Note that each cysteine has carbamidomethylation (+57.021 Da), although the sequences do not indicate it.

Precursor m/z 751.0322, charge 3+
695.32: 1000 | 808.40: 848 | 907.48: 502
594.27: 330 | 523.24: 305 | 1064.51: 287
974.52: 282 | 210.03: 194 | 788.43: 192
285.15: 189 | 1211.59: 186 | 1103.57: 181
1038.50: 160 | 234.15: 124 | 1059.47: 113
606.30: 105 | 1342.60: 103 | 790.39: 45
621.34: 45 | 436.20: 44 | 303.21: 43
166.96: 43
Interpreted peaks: 234.15 y2 +SK; 436.20 y4 +SD; 523.24 y5 +S; 594.27 y6 +A; 695.32 y7 +T; 808.40 y8 +L; 1064.51 b11; 1211.59 b12 +F; 606.30 b12²⁺; 790.39 y8-H2O
Top hit: ASVPHQQSTGAFMTLTASSDSK (very likely, 90%)
Elemental formula: C94H151N27O35S
Calculated mass: 2250.0587 Da
Error: +7.2 ppm
Explained intensity: 62%
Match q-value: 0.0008
Measured neutral mass: 2250.075 Da
Order not shown by the fragments: A1-A11, M13-T14, S19-D20, S21-K22
Further peaks fit a co-eluting peptide: GLNLESVGLEADKR (2+, m/z 750.90): 285.15 b3; 303.21 y2; 788.43 y7; 974.52 y9; 1103.57 y10

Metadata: The analysed material came from Pseudomonas putida KT2440. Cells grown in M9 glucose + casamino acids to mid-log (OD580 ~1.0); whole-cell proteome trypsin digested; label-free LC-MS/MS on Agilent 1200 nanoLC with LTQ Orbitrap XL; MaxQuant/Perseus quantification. Protein cleavage by trypsin. The instrument was LTQ Orbitrap XL.